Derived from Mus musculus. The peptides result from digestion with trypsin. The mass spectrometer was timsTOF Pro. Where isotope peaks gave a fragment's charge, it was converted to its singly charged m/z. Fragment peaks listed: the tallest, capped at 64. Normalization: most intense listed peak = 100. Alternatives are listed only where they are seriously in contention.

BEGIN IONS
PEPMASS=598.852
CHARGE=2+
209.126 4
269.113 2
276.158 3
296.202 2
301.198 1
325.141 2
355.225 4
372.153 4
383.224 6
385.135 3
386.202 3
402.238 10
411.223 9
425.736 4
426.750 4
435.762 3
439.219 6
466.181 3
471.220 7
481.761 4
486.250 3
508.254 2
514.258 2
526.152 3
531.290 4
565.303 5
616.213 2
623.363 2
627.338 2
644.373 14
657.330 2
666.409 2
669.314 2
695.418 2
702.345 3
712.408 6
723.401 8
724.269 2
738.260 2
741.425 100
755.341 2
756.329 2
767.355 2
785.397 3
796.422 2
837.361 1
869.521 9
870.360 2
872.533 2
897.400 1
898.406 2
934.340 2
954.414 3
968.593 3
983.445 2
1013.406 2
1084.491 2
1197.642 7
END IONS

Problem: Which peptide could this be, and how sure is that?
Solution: LDVKPLEAVGR, probability 0.99

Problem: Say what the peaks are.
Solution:
531.290  y5
644.373  y6
741.425  y7
869.521  y8
968.593  y9
514.258  y5-NH3
426.750  y8-NH3++
411.223  PLEA internal

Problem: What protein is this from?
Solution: Fibrous sheath-interacting protein 2 (Fsip2, A2ARZ3), residues 6695 to 6705.

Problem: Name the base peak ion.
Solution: The peak at m/z 741.425 is y7: the last 7 residues (PLEAVGR), charge 1+.

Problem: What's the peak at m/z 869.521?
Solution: m/z 869.521 corresponds to y8, i.e. the last 8 residues (KPLEAVGR), charge 1+.

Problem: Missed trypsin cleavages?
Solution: There are none.